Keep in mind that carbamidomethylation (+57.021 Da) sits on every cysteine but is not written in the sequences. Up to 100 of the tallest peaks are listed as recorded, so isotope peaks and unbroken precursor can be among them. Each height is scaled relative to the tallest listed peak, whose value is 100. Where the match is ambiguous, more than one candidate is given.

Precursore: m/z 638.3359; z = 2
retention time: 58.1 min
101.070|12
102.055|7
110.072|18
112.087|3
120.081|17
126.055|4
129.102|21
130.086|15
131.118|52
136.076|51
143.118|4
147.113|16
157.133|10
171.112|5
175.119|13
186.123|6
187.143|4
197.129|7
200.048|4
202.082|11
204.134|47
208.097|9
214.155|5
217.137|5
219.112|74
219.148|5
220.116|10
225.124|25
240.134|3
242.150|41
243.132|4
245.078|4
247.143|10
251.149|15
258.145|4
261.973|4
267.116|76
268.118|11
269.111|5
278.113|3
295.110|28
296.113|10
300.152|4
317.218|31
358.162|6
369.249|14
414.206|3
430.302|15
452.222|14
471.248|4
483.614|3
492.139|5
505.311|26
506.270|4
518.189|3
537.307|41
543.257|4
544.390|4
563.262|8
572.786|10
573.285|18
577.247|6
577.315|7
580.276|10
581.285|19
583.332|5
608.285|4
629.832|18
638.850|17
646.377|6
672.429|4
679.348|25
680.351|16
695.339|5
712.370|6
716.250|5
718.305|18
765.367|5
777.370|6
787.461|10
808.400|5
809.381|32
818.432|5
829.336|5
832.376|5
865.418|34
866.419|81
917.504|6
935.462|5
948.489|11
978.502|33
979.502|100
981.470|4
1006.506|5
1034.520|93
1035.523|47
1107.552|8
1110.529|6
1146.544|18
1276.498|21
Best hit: LQSCDELLLGK
ID confidence: confident, 99%
Modifications: only the fixed ones | Elemental formula: C54H94N14O19S | Theoretical neutral mass: 1274.6540 Da | Mass error: +2.5 ppm | Backbone bonds with an ion: 7 of 10 | Protein match: Cytochrome c oxidase subunit 6A-like 2, isoform B (COX6AL2, Q9VVU8) | Protein's organism: Drosophila melanogaster | Order not fixed by the main ion series: L1-Q2, S3-C4, E6-L7
Peak assignments:
101.070  immonium Q
102.055  immonium E
129.102  y1-H2O
130.086  y1-NH3
147.113  y1
186.123  y2-H2O
204.134  y2
214.155  a2
225.124  b2-NH3
242.150  b2
317.218  y3
358.162  internal DEL
430.302  y4
471.248  internal DELL
492.139  internal SCDE
518.189  internal CDEL
572.786  y10-H2O^2
672.429  y6
716.250  b6-NH3
787.461  y7
829.336  b7-NH3
1034.520  y9
1035.523  y9 13C
Probable second peptide in the scan: YMLGEVQYGGR/2 at m/z 636.80, with y1 175.119, b2 295.110, y4 452.222, y6 679.348, y7 808.400, y8 865.418, y9 978.502

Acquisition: Material from Drosophila melanogaster was analysed. Conditions of this sample: strain: w1118; material: sperm from seminal vesicles; time: 7 days old; medium: cornmeal medium. Protease for the digest: trypsin. What were the spectra measured on? Q Exactive.